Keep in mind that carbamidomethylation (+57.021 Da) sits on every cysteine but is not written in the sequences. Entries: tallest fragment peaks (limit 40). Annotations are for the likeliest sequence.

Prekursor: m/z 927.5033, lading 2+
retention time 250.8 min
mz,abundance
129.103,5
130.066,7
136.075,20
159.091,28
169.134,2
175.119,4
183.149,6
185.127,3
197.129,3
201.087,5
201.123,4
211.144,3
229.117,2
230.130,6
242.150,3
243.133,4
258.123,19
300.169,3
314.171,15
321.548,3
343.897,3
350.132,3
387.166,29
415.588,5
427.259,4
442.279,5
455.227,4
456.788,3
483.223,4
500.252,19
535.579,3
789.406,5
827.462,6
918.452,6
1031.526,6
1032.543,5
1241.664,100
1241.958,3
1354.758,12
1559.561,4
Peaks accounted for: 175.12 -> y1 +R; 789.41 -> y6; 918.45 -> y7 +Q(deam); 1031.53 -> y8 +L; 1241.66 -> y10 +PL; 1354.76 -> y11 +L; 258.12 -> b2 +WA; 387.17 -> b3 +E; 500.25 -> b4 +L; 230.13 -> a2; 183.15 -> int LP-CO; 201.09 -> int AE; 211.14 -> int LP; 243.13 -> int EL; 314.17 -> int AEL; 427.26 -> int AELL; 159.09 -> imm(W)
What it could be:
1) WAELLPLLQ(deam)QCQVVR (very likely, 95%)
Mods: deamidation on Q9
Elemental formula: C84H136N22O23S
Precursor error: +2.8 ppm
Intensity explained: 72%
Bonds covered: 8 of 14
From protein: Ribonuclease inhibitor (RNH1, P13489)
Organism: Homo sapiens
Order taken from the database: W1-A2, P6-L7, Q10-V14

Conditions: The sample was sourced from Homo sapiens. Sample details: method: SILAC spike-in standard, Q Exactive LC-MS/MS. Cleavage enzyme: trypsin. Fragmentation by HCD.